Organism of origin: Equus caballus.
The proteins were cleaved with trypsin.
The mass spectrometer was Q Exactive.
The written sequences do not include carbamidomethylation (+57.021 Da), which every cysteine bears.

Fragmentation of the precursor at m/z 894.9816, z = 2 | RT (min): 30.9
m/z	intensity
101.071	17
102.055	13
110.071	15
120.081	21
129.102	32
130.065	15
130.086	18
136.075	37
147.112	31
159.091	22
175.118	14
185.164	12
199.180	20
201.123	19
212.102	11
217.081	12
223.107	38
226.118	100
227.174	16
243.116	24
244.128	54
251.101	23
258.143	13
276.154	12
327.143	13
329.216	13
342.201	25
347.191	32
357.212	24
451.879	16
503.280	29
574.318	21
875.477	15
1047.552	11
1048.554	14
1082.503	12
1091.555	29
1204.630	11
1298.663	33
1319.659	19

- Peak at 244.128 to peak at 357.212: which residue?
  A residue mass of 113.084, that of leucine or isoleucine (L/I), matches the observed gap of 113.084.

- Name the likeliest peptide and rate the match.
  GSVLLDLSETSLAGVAEK
Assignment confidence: confident, 99%

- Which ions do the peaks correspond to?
  102.055 = immonium E; 129.102 = y1-H2O; 130.086 = y1-NH3; 147.112 = y1; 199.180 = internal LL-CO; 201.123 = internal LS; 217.081 = internal SE; 226.118 = b3-H2O; 227.174 = internal LL; 244.128 = b3; 258.143 = y2-H2O; 276.154 = y2; 329.216 = a4; 342.201 = internal LLD; 347.191 = y3; 357.212 = b4; 503.280 = y5; 574.318 = y6; 875.477 = y9; 1091.555 = y11; 1204.630 = y12; 1319.659 = y13

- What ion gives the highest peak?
  The identity of the m/z 226.118 peak is b3-H2O: the first 3 residues (GSV), charge 1+ after loss of water.

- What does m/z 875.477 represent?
  What appears at m/z 875.477 is y9, namely the last 9 residues (TSLAGVAEK), charge 1+.